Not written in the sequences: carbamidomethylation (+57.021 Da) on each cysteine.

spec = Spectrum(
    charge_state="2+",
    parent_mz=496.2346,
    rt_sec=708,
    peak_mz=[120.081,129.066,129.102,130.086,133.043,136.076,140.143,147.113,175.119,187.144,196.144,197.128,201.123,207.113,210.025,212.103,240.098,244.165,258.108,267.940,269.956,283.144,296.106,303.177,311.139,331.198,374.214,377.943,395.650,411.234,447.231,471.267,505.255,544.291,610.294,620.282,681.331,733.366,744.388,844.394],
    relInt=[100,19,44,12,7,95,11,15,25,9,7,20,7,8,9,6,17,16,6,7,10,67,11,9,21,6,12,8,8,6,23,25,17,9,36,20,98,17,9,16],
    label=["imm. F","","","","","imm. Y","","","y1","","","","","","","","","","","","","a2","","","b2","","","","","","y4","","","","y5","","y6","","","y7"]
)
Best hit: FYAYGQSR
Assignment confidence: 99%
PTMs: none
Molecular formula: C46H62N12O13
Calculated mass: 990.4559 Da
Precursor error: -1.3 ppm
Share of listed intensity explained: 55%
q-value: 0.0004
Protein match: Protein FAM13A (FAM13A, O94988)
Observed mass: 990.455 Da

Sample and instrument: Species sampled: Homo sapiens. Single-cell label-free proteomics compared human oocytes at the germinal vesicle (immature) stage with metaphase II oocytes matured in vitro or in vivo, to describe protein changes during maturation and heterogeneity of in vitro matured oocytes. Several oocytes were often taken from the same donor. Single oocytes lysed in RapiGest, reduced with DTT, alkylated with iodoacetamide, digested with trypsin, desalted on StageTips; label-free LC-MS/MS on a Q Exactive HF. Experimental condition: material: oocyte (single cell); time: metaphase II; treatment: in vitro maturation. Digestion was done with trypsin. The fragmentation method was HCD, and the measurements were made on Q Exactive HF.